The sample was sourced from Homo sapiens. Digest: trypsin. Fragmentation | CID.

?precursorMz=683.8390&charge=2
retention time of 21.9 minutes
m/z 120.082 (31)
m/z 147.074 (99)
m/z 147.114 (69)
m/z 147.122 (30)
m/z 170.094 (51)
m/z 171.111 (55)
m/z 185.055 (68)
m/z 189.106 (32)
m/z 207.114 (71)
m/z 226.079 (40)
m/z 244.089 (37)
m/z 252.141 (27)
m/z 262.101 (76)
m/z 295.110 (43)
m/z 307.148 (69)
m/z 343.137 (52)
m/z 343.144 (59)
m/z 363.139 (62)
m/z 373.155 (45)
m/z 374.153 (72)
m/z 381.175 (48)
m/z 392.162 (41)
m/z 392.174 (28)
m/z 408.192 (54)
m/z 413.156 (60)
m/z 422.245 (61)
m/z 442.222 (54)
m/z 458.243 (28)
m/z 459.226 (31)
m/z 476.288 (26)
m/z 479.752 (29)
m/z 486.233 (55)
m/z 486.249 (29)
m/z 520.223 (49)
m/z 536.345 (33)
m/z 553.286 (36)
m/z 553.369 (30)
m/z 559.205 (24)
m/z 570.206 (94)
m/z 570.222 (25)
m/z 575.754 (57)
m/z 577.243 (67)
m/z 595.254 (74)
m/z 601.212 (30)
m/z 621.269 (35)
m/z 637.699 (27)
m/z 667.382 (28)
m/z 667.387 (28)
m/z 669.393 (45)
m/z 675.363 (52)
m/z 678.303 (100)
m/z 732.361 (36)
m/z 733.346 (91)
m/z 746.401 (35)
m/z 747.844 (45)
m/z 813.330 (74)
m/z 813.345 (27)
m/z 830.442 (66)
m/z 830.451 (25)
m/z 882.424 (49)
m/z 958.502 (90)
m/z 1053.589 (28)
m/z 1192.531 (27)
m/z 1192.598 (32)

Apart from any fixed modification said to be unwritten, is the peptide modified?
Negative.

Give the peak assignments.
  147.11 y1
  536.35 y4
  667.39 y5
  830.45 y6
  958.50 y7
  479.75 y7++
  553.29 y8++
  1192.60 y9
  262.10 b3
  244.09 b3-H2O
  813.33 b7-H2O
  147.07 a2
  408.19 int MYL
  120.08 immonium F

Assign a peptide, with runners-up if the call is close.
{"SSSFQYMYLLK": "99%"}

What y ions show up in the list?
y1, y4, y5, y6, y7, y8 and y9.

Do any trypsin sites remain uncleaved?
Zero missed sites.

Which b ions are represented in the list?
b3.